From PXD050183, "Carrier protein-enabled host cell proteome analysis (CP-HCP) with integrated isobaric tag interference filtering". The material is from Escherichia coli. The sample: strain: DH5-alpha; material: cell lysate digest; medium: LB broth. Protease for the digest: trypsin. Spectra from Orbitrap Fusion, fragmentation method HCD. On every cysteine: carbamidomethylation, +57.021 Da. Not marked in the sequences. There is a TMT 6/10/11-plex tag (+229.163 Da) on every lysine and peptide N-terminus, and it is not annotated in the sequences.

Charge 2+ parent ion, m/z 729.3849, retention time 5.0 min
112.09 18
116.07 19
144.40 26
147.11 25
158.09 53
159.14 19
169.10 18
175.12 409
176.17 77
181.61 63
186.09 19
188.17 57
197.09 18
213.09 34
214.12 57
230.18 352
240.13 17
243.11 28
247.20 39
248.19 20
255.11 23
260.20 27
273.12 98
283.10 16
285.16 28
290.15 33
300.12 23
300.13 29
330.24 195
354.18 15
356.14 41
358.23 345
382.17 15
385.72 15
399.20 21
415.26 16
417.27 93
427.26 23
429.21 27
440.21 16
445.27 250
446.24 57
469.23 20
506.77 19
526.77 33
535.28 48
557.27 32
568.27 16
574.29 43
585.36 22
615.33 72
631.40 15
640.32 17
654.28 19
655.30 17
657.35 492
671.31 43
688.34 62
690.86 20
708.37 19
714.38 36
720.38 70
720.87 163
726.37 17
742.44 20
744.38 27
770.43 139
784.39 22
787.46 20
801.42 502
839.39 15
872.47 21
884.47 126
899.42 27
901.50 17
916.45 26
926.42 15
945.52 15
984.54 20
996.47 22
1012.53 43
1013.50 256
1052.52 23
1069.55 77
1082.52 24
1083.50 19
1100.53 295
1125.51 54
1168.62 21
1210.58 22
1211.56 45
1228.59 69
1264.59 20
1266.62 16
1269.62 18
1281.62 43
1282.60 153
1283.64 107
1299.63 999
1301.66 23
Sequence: QSPDINQGVDR
Confidence: very strong
Alternatives: none
Modified residues: only the fixed ones; Calculated monoisotopic mass: 1456.7473 Da; Mass error: +5.4 ppm; Explained intensity: 61%; Cleavages seen: 10 of 10; Protein match: S-adenosylmethionine synthase (metK, P0A819); Measured neutral mass: 1456.755 Da; Order not shown by the fragments: none
Peaks accounted for: imm(R-NH3) = 112.09; y1-NH3 = 158.09; y1 = 175.12; int QG = 186.09; int PD = 213.09; int NQ = 243.11; y2-NH3 = 273.12; int QGV = 285.16; y2 = 290.15; int SPD = 300.12; int NQG = 300.13; a1 = 330.24; b1 = 358.23; int NQGV = 399.20; a2 = 417.27; b2-H2O = 427.26; y4-NH3 = 429.21; int PDIN = 440.21; b2 = 445.27; y4 = 446.24; y5-NH3 = 557.27; int PDINQ = 568.27; y5 = 574.29; b4-NH3 = 640.32; b4 = 657.35; y6-NH3 = 671.31; y6 = 688.34; p-H2O²⁺ = 720.38; p-NH3²⁺ = 720.87; b5 = 770.43; y7-NH3 = 784.39; y7 = 801.42; b6 = 884.47; y8-NH3 = 899.42; y8 = 916.45; a7 = 984.54; y9-NH3 = 996.47; b7 = 1012.53; y9 = 1013.50; b8-NH3 = 1052.52; b8 = 1069.55; y10-H2O = 1082.52; y10-NH3 = 1083.50; y10 = 1100.53; b9 = 1168.62; b10-NH3 = 1266.62; b10 = 1283.64